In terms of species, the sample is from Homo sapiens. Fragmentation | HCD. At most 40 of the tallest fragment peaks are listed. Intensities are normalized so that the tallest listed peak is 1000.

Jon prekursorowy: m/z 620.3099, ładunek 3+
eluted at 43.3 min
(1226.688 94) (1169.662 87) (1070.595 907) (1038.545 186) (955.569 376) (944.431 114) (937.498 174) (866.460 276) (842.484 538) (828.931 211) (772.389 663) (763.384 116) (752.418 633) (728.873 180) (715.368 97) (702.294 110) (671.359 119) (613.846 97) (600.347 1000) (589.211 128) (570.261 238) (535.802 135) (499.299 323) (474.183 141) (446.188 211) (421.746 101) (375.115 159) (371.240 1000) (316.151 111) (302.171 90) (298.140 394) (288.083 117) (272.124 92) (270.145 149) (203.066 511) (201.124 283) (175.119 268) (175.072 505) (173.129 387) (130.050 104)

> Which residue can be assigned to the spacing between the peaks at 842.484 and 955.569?
Taking the difference yields 113.085, in agreement with leucine or isoleucine (L/I), residue mass 113.084.

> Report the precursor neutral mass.
In daltons, 1857.908, from (m/z − 1.00728) × 3.

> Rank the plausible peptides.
{"DSLSDDGVDLKTQPVRN": "high"}

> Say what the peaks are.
{"173.129": "SL-CO internal", "175.072": "a2", "201.124": "SL internal", "203.066": "b2", "272.124": "DGV internal", "288.083": "DDG internal", "298.140": "b3-H2O", "316.151": "b3", "375.115": "SDDG internal", "421.746": "y7(2+)", "535.802": "y9(2+)", "613.846": "y11(2+)", "671.359": "y12(2+)", "728.873": "y13(2+)", "763.384": "y14-H2O(2+)", "772.389": "y14(2+)", "828.931": "y15(2+)", "842.484": "y7", "955.569": "y8", "1070.595": "y9", "1169.662": "y10", "1226.688": "y11"}

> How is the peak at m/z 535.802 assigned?
The ion at m/z 535.802 is y9(2+), corresponding to the last 9 residues (DLKTQPVRN), charge 2+.